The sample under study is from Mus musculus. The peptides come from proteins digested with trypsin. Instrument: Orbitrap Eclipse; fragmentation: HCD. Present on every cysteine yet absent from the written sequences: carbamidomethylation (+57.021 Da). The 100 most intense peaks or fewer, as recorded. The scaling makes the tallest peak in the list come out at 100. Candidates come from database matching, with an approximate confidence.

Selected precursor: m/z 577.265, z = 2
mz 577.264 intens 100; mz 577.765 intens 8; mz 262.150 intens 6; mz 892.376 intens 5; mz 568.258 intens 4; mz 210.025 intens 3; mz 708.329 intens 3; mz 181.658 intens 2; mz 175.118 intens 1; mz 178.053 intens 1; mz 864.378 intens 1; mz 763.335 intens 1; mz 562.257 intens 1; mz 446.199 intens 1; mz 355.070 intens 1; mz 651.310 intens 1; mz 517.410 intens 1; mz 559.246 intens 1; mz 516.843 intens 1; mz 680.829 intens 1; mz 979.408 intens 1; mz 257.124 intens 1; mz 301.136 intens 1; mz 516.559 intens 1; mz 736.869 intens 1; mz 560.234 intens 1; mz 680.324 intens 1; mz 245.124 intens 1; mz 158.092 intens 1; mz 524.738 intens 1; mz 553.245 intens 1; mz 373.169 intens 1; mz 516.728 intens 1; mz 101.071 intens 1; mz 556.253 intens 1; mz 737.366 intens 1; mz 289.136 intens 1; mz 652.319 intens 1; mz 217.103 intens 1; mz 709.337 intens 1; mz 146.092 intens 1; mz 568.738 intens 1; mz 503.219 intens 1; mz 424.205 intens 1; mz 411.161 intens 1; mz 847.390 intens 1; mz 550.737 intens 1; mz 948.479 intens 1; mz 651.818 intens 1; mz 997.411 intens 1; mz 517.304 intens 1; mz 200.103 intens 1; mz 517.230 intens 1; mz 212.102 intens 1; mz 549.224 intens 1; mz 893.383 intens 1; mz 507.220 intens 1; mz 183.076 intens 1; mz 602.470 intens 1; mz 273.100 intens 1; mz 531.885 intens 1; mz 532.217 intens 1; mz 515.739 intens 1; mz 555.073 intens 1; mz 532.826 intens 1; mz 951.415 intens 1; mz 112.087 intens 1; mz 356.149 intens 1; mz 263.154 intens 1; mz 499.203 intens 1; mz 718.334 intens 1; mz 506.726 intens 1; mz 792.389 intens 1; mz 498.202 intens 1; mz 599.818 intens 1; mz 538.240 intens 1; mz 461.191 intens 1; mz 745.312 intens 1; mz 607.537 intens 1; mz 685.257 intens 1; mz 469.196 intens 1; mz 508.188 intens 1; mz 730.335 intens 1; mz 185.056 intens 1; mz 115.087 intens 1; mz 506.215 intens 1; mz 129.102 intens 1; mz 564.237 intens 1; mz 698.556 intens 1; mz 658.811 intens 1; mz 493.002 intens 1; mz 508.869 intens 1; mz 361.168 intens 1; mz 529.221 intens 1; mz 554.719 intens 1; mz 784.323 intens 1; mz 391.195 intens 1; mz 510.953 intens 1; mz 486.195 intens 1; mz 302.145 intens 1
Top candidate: [Formyl]-SSSRGPYESR (likely, 75%) or S[Formyl]SSRGPYESR (long shot, 5%) or SS[Formyl]SRGPYESR (long shot, 5%)
Localization is not certain.
Assignments, taking the likeliest candidate:
- 577.264: p²⁺
- 577.765: p²⁺ iso1
- 262.150: y(2)
- 892.376: b(8)
- 568.258: p-H2O²⁺
- 708.329: y(6)
- 175.118: y(1)
- 864.378: a(8)
- 763.335: b(7)
- 446.199: b(4)
- 651.310: y(5)
- 979.408: b(9)
- 245.124: y(2)-NH3
- 158.092: y(1)-NH3
- 373.169: b(7)-H2O²⁺
- 709.337: y(6) iso1
- 503.219: b(5)
- 424.205: y(7)-NH3²⁺
- 893.383: b(8) iso1
- 951.415: a(9)
- 112.087: Imm-R-NH3
- 263.154: y(2) iso1
- 185.056: b(2)-H2O
- 391.195: y(3)
- 486.195: b(5)-NH3